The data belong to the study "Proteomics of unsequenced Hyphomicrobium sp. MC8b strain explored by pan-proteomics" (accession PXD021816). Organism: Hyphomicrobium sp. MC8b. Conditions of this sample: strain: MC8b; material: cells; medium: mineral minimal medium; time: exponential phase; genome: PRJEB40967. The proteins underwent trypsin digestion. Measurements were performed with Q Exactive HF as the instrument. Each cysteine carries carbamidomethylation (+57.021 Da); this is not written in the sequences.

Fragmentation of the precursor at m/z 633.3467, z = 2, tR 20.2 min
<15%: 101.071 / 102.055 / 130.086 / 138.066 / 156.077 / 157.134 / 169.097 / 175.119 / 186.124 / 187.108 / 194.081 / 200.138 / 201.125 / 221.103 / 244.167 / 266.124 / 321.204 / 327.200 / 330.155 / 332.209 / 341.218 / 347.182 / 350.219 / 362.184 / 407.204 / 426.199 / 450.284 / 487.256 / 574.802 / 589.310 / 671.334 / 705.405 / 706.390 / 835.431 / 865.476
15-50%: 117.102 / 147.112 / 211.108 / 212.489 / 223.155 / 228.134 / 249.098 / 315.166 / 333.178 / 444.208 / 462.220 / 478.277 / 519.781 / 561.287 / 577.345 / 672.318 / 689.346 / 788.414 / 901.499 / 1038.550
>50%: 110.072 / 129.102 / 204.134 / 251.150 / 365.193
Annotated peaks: {"y1 +K": 147.112, "y2 +G": 204.134, "y3 +E": 333.178, "y4 +E": 462.220, "y5 +V": 561.287, "y6 +Q": 689.346, "y7 +V": 788.414, "y8 +L": 901.499, "y9 +H": 1038.550, "y9²⁺": 519.781, "b2 +VQ": 228.134, "b3 +H": 365.193, "b4 +L": 478.277, "b5 +V": 577.345, "b6 +Q": 705.405, "y1-H2O": 129.102, "y1-NH3": 130.086, "y2-H2O": 186.124, "y2-NH3": 187.108, "y3-H2O": 315.166, "y4-H2O": 444.208, "y6-H2O": 671.334, "y6-NH3": 672.318, "y10-H2O²⁺": 574.802, "b2-NH3": 211.108, "b3-H2O": 347.182, "a2": 200.138, "a4": 450.284, "int HL-CO": 223.155, "int HL": 251.150, "int QH": 266.124, "int VQV": 327.200, "int LVQ": 341.218, "int HLV": 350.219, "immonium Q": 101.071, "immonium E": 102.055, "immonium H": 110.072}
Matches:
1. VQHLVQVEEGK - 99%
Precursor mass error: +1.0 ppm; Bonds covered: 9 of 10; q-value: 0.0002; Measured neutral mass: 1264.679 Da